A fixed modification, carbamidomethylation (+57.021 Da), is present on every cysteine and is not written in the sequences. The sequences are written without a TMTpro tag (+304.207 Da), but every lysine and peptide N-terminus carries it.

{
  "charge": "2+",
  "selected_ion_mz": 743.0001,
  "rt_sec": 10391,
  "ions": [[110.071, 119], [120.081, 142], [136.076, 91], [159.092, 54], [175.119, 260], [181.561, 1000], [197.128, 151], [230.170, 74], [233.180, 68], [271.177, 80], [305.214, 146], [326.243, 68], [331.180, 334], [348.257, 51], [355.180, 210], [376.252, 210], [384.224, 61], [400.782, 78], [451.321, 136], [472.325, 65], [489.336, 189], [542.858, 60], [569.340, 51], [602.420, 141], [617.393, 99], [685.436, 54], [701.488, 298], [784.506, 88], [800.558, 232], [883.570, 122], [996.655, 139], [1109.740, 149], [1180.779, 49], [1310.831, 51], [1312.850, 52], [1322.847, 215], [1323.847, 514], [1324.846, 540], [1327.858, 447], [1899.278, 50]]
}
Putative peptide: ALLVVVNALLR [high]
Elemental formula: C63[13C]7H126N16[15N]2O16; Matched intensity: 35%; Bonds covered: 7 of 10; Source protein: Peroxisomal membrane protein 4 (PXMP4, Q9Y6I8); Location: 9-19; Species: Homo sapiens
Fragment matches: 175.119 y1, 271.177 y2-NH3, 305.214 whole tag, 326.243 int. LLV, 348.257 a1, 376.252 b1, 384.224 int. VVNA, 472.325 y4, 489.336 b2, 569.340 y5-NH3, 602.420 b3, 685.436 y6, 701.488 b4, 784.506 y7, 800.558 b5, 883.570 y8, 996.655 y9, 1109.740 y10

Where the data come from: The sample material stems from Homo sapiens. Digestion of the proteins employed trypsin. Fragmentation: HCD; instrument: Orbitrap Eclipse.